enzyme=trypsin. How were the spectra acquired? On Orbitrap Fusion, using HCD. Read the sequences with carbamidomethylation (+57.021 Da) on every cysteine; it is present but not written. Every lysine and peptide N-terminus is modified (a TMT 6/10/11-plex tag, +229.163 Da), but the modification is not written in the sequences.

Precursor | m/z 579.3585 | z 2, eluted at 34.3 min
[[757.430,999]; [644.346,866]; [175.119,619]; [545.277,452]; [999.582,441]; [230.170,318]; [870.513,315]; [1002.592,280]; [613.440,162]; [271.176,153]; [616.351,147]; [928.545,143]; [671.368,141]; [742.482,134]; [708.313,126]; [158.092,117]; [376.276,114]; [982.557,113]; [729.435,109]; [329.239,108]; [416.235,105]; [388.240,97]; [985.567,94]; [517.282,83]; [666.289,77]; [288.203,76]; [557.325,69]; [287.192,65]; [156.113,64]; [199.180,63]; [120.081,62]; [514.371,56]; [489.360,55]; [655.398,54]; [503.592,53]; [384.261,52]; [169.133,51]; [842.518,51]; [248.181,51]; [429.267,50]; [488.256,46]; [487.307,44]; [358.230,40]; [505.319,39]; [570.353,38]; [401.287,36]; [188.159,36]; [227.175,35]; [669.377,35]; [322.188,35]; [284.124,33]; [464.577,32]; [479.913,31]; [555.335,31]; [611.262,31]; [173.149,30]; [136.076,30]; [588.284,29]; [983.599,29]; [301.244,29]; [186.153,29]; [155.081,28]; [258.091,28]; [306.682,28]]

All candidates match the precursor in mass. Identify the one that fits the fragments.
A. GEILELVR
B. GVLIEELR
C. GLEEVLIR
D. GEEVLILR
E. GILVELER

D fits best.

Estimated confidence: 99%
Labelled peaks:
m/z 175.119: y1
m/z 288.203: y2
m/z 401.287: y3
m/z 514.371: y4
m/z 613.440: y5
m/z 742.482: y6
m/z 287.192: b1
m/z 416.235: b2
m/z 545.277: b3
m/z 644.346: b4
m/z 757.430: b5
m/z 870.513: b6
m/z 983.599: b7
m/z 158.092: y1-NH3
m/z 271.176: y2-NH3
m/z 384.261: y3-NH3
m/z 388.240: a2
m/z 517.282: a3
m/z 616.351: a4
m/z 729.435: a5
m/z 842.518: a6
m/z 570.353: precursor-H2O(2+)
m/z 199.180: int LI-CO
m/z 227.175: int LI
m/z 230.170: whole tag